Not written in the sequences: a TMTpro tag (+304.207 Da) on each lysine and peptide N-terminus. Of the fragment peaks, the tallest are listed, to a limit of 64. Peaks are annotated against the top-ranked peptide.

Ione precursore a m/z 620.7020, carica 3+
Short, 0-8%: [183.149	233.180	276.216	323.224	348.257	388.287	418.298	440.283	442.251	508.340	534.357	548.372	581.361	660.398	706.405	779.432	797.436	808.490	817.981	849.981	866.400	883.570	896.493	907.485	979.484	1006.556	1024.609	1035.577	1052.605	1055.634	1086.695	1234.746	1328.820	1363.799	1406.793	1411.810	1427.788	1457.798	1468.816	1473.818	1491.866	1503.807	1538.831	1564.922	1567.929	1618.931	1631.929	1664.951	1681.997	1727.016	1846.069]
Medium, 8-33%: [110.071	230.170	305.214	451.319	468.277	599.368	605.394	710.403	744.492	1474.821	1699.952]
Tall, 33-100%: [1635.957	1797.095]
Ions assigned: y1+ +K 451.319, y4+ +PLM(ox) 808.490, b1+ +Y 468.277, b2+ +L 581.361, b3+ +E 710.403, b4+ +S 797.436, b6+ +VR 1052.605, y2-CH4SO+ 534.357, y4-CH4SO+ 744.492, y7-CH4SO+ 1086.695, y9-CH4SO+ 1328.820, b4-H2O+ 779.432, b6-NH3+ 1035.577, a1+ 440.283, a6+ 1024.609, precursor-CH4SO+++ 599.368, tag ion 305.214
Putative IDs:
1) YLESVRPLM(ox)K (prob. 0.90)
Modifications: oxidation on M9; Formula: C72[13C]14H144N16[15N]4O22S; Theoretical neutral mass: 1859.0836 Da; Precursor error: +0.3 ppm; Bond coverage: 6 of 9; Order not fixed by the main ion series: V5-R6, P7-M9

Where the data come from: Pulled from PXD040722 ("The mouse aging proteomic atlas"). This sample is of Mus musculus origin. Experimental condition: strain: C57BL/6J; genotype: wild type; mixed in run: ages 6, 15, 24 and 30 months. The digestion used trypsin. Spectra were acquired on Orbitrap Fusion Lumos.